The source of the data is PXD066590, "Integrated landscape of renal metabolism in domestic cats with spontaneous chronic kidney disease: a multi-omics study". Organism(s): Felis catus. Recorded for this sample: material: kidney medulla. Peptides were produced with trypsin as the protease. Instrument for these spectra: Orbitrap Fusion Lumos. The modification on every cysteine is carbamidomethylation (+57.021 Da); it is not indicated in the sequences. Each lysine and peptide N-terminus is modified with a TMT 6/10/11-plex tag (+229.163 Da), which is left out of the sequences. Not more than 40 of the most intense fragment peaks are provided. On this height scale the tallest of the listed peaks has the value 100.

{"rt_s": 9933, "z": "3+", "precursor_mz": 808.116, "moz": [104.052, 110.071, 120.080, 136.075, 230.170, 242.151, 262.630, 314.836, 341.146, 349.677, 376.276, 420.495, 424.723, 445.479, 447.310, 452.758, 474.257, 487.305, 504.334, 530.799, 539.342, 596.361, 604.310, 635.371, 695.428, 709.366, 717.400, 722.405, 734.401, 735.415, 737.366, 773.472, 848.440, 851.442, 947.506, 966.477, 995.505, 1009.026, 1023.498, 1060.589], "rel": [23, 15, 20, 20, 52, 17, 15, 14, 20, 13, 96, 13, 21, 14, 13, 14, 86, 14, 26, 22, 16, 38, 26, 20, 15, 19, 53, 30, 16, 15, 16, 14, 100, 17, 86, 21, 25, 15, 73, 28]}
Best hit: TASDLMVLLLLGDESMQK, 99%
Mods: only the fixed ones; Calculated mass: 2421.3265 Da; Matched intensity: 57%; Cleavages seen: 12 of 17; Neutral mass: 2421.326 Da
Fragment matches:
M immonium 104.052
intact tag 230.170
y1+ 376.276
y2-NH3+ 487.305
y2+ 504.334
b4+ 604.310
y3+ 635.371
b5+ 717.400
y4+ 722.405
b6+ 848.440
y5+ 851.442
b7+ 947.506
y6+ 966.477
y7+ 1023.498
b8+ 1060.589